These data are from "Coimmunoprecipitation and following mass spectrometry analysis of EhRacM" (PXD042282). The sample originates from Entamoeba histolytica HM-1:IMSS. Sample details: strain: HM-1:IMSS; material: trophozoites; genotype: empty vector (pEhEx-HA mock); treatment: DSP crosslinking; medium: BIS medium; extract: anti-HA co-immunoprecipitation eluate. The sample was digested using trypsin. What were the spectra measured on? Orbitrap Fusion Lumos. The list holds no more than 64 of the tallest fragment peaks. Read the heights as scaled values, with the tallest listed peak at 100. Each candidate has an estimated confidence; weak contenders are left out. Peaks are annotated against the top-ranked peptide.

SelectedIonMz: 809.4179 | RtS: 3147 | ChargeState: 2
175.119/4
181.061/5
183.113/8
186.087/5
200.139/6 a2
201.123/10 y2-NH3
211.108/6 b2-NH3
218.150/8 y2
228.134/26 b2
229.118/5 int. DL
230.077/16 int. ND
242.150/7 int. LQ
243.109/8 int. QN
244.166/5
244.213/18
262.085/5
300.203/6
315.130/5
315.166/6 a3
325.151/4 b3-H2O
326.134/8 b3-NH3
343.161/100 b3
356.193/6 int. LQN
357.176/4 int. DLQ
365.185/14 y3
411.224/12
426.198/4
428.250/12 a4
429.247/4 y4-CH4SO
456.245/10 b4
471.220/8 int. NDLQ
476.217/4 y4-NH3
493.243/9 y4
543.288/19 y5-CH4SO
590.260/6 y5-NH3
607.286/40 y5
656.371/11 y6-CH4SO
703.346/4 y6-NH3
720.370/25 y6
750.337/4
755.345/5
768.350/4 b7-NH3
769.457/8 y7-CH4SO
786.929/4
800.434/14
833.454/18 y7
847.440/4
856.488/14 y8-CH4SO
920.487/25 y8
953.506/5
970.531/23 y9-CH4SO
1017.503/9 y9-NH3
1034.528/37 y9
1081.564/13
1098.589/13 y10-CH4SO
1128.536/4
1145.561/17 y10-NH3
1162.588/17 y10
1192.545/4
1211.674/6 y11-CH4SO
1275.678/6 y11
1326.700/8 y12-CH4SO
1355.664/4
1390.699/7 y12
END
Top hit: INDLQNSLINQM[Oxidation]AK (0.99)
Modifications: oxidation on M12
Formula: C67H116N20O24S
Theoretical neutral mass: 1616.8192 Da
Precursor mass error: +1.3 ppm
Explained intensity: 82%
Bond coverage: 11 of 13
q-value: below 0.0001
From protein: SEC-24 protein, putative (EHI_148630, A0A8U0WPP6)
Position in protein: 456-469
Protein's organism: Entamoeba histolytica
Stretches of unproven order: I1-N2, A13-K14